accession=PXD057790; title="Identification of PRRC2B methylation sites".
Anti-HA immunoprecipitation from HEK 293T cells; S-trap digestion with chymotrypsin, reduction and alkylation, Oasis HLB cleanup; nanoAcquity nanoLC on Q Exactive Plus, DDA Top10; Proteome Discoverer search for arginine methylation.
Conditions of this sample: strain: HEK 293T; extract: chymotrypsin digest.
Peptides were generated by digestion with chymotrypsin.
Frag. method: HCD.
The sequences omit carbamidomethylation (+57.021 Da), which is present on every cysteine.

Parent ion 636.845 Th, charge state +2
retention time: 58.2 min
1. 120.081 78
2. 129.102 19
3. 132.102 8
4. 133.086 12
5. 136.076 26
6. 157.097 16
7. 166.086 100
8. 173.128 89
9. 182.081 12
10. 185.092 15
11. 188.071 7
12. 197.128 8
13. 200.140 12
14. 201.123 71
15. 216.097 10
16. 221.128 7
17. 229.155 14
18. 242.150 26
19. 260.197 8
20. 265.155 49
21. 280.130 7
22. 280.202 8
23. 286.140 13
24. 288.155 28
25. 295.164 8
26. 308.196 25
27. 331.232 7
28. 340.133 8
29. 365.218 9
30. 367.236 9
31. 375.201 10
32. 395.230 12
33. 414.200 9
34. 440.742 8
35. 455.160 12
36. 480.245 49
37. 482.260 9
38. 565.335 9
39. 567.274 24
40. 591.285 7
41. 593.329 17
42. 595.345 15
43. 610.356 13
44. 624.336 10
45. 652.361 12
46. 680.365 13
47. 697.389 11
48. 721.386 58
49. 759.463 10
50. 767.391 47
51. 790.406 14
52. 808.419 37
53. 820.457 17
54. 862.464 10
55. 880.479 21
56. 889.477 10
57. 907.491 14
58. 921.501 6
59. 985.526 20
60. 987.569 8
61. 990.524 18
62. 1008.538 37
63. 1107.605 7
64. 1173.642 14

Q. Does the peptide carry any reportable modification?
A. No, there is none to report.

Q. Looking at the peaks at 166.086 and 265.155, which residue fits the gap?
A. Subtraction gives 99.069, which matches the residue mass of valine (V) (99.068).

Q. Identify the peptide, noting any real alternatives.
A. TVSPPIGDLQVF
Est. probability: 0.99

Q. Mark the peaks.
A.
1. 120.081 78 Imm-F
2. 129.102 19 ?
3. 132.102 8 ?
4. 133.086 12 ?
5. 136.076 26 ?
6. 157.097 16 ?
7. 166.086 100 y_1
8. 173.128 89 a_2
9. 182.081 12 ?
10. 185.092 15 internal-SP
11. 188.071 7 ?
12. 197.128 8 ?
13. 200.140 12 ?
14. 201.123 71 b_2
15. 216.097 10 ?
16. 221.128 7 ?
17. 229.155 14 ?
18. 242.150 26 internal-LQ
19. 260.197 8 ?
20. 265.155 49 y_2
21. 280.130 7 ?
22. 280.202 8 ?
23. 286.140 13 ?
24. 288.155 28 b_3
25. 295.164 8 ?
26. 308.196 25 internal-PPI
27. 331.232 7 ?
28. 340.133 8 ?
29. 365.218 9 internal-PPIG
30. 367.236 9 ?
31. 375.201 10 y_3-H2O
32. 395.230 12 internal-SPPI
33. 414.200 9 internal-GDLQ
34. 440.742 8 ?
35. 455.160 12 ?
36. 480.245 49 internal-PPIGD
37. 482.260 9 b_5
38. 565.335 9 ?
39. 567.274 24 ?
40. 591.285 7 ?
41. 593.329 17 internal-PPIGDL
42. 595.345 15 b_6
43. 610.356 13 ?
44. 624.336 10 internal-PIGDLQ
45. 652.361 12 b_7
46. 680.365 13 ?
47. 697.389 11 ?
48. 721.386 58 ?
49. 759.463 10 ?
50. 767.391 47 b_8
51. 790.406 14 ?
52. 808.419 37 ?
53. 820.457 17 ?
54. 862.464 10 b_9-H2O
55. 880.479 21 b_9
56. 889.477 10 ?
57. 907.491 14 ?
58. 921.501 6 ?
59. 985.526 20 y_9
60. 987.569 8 ?
61. 990.524 18 b_10-H2O
62. 1008.538 37 b_10
63. 1107.605 7 b_11
64. 1173.642 14 ?
Probably co-isolated: VGEDIESVIAKL/2 at m/z 636.86, with 132.102 y_1, 157.097 b_2, 260.197 y_2, 286.140 b_3, 331.232 y_3, 759.463 y_7, 987.569 y_9, 1173.642 y_11